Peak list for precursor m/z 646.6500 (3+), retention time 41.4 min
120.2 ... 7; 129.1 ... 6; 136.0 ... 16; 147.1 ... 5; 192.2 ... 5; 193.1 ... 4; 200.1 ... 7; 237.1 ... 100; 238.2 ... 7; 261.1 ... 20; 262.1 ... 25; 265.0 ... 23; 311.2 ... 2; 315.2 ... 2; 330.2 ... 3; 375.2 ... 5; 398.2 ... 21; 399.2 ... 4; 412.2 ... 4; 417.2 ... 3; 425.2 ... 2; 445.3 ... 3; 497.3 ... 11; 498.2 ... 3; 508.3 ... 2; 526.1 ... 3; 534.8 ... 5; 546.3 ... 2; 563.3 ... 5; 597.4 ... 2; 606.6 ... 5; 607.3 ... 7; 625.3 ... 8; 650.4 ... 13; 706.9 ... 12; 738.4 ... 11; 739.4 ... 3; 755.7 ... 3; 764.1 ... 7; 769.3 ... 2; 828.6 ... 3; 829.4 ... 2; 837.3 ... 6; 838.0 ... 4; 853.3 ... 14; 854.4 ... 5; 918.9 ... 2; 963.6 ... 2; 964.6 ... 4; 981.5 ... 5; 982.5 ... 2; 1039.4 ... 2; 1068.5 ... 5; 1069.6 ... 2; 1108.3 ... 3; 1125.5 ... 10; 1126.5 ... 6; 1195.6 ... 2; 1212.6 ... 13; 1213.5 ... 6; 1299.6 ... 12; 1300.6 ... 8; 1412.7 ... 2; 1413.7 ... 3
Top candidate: TYFNLSSGSQDIQVHGGK
Confidence: 70%
Alternatives: TYFNLSSGSQDLQVHGGK (prob. 30%)
Mass alone cannot separate the I and L versions.
Marked peaks (first sequence):
y1 147.1
y3 261.1
y4 398.2
y5 497.3
y6 625.3
y7 738.4
y9 981.5
y10 1068.5
y11 1125.5
y11++ 563.3
y12 1212.6
y13 1299.6
y13++ 650.4
y14 1412.7
y14++ 706.9
y15++ 764.1
y16++ 837.3
y17++ 918.9
b2 265.0
b3 412.2
b4 526.1
y1-H2O 129.1
a2 237.1
y8 or b8-NH3 853.3
immonium Y 136.0
y4 isotope 399.2
y7 isotope 739.4
y9 isotope 982.5
y10 isotope 1069.6
y11 isotope 1126.5
y12 isotope 1213.5
y13 isotope 1300.6

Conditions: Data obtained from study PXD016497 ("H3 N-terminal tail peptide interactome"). In terms of species, the sample is from Xenopus laevis. Sample details: material: egg extract; extract: biotinylated H3.3 N-terminal tail peptide pull-down, streptavidin beads. Protein digestion was performed with trypsin. These are HCD spectra acquired on Orbitrap Fusion. MS2 resolution: low (0.5 m/z tolerance).